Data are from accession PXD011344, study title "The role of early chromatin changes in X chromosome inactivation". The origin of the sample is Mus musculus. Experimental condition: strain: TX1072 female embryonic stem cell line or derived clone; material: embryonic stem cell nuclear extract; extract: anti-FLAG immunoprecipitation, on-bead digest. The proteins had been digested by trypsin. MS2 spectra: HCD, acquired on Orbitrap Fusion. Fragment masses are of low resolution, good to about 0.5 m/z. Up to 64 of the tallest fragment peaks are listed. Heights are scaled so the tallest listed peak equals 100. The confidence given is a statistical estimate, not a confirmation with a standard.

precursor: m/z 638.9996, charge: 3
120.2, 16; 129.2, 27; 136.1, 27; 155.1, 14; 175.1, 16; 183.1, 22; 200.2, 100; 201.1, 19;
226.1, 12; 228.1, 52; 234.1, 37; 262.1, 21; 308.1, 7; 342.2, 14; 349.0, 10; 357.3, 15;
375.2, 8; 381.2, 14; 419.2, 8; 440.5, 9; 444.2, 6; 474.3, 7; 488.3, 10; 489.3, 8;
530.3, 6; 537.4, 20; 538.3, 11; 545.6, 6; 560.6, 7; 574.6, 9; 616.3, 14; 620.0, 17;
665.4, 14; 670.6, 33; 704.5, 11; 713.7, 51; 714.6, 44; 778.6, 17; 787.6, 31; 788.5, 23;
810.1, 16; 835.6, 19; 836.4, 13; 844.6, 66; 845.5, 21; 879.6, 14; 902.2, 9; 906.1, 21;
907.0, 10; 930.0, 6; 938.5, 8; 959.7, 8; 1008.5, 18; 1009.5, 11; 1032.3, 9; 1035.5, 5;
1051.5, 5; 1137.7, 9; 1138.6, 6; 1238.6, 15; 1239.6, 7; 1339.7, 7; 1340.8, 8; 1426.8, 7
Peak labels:
mz,ion
234.1,y2 +SK
381.2,y3 +F
537.4,y5 +GV
665.4,y6 +K
879.6,y8 +TL
440.5,y8(2+)
1008.5,y9 +E
1137.7,y10 +E
1238.6,y11 +T
620.0,y11(2+)
1339.7,y12 +T
670.6,y12(2+)
1426.8,y13 +S
713.7,y13(2+)
787.6,y14(2+) +F
844.6,y15(2+) +N
228.1,b2 +NL
342.2,b3 +N
129.2,y1-18
835.6,y15-18(2+)
200.2,a2
120.2,immonium F
1009.5,y9 M+1
1138.6,y10 M+1
1239.6,y11 M+1
1340.8,y12 M+1
Peptide candidates: {"NLNFSTTEETLKGVFSK": "99%"}
Modified residues: none | Formula: C85H135N21O29 | Mass error: +1.8 ppm | Intensity explained: 56% | From protein: Probable RNA-binding protein 19 (Rbm19, Q8R3C6) | Position in protein: 728-744 | Species: Mus musculus | Measured neutral mass: 1913.977 Da | Residues whose order the peaks leave open: N1-L2, T10-L11, G13-V14, S16-K17